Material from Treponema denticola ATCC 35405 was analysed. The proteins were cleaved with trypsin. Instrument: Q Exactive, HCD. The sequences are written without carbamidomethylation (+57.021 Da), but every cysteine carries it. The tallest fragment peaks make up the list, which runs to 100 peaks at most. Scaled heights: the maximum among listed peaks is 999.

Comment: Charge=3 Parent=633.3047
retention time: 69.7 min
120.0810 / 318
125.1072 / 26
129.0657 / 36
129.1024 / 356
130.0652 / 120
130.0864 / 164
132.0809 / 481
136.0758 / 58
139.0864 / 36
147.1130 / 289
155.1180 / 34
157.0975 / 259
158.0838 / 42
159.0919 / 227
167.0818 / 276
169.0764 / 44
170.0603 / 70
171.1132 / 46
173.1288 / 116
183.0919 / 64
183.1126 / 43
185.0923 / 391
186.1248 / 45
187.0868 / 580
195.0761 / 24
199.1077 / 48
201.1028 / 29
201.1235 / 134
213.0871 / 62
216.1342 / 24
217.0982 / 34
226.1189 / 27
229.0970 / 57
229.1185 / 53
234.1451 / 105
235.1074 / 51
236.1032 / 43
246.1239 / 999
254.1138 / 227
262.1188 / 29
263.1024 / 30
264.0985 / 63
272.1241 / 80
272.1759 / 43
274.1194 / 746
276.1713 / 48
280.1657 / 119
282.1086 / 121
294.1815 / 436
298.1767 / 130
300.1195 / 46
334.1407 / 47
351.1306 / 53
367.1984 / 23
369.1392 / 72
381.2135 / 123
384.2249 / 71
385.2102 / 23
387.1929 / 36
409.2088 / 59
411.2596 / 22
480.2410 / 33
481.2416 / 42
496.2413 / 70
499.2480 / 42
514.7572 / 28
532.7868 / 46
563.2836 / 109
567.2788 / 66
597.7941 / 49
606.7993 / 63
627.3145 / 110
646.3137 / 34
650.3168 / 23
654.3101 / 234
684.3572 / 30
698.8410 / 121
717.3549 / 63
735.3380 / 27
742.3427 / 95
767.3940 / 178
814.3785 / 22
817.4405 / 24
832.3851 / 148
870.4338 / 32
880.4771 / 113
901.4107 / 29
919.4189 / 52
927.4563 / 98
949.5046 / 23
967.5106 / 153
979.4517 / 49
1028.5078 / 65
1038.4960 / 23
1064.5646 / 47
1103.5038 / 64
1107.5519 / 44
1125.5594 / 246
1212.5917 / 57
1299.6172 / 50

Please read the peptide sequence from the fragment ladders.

The precursor sits at m/z 633.3047 with charge 3+, so the neutral mass is 1896.892 Da.

y series, reading in from the C-terminus, initial value water plus a proton (19.018):
y1 147.1130: +128.0952 = K
y2 294.1815: +147.0685 = F
y3 409.2088: +115.0273 = D
y4 480.2410: +71.0322 = A
y5 627.3145: +147.0735 = F
y6 742.3427: +115.0282 = D
y7 870.4338: +128.0911 = K
y8 927.4563: +57.0225 = G
y9 1028.5078: +101.0515 = T
y10 1125.5594: +97.0516 = P
y11 1212.5917: +87.0323 = S
y12 1299.6172: +87.0255 = S
Delta (MH+ - last y): 598.28 = a gap of unknown composition

These steps get as far as <gap 598.28>SSPTGKDFADFK, leaving the gaps open.

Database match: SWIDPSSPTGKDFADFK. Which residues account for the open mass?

598.28 Da is SWIDP, whose residues add up to 598.275.
Its calculated mass is 1896.889 Da, and the precursor gives 1896.892.

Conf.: 99%
Peak labels: immonium F at 120.0810; y1-H2O at 129.1024; y1-NH3 at 130.0864; y1 at 147.1130; immonium W at 159.0919; a2 at 246.1239; internal-PSS-H2O at 254.1138; internal-PSS at 272.1241; b2 at 274.1194; y2-H2O at 276.1713; internal-DPS-H2O at 282.1086; y2 at 294.1815; internal-DPS at 300.1195; internal-DFA at 334.1407; internal-PTGK at 384.2249; y3 at 409.2088; y4 at 480.2410; internal-PTGKD at 499.2480; y9++ at 514.7572; y10++ at 563.2836; y11-H2O++ at 597.7941; y11++ at 606.7993; y5 at 627.3145; y12++ at 650.3168; y13++ at 698.8410; y6 at 742.3427; y7 at 870.4338; y8 at 927.4563; y9 at 1028.5078; y10-H2O at 1107.5519; y10 at 1125.5594; y11 at 1212.5917; y12 at 1299.6172
Probably mixed in: LSPSLLSADFSK (2+), giving b2 at 201.1235; y2 at 234.1451; b3 at 298.1767; y3 at 381.2135; b4 at 385.2102; y4 at 496.2413; y5 at 567.2788; y6 at 654.3101; y7 at 767.3940; y8 at 880.4771; y9 at 967.5106; y10 at 1064.5646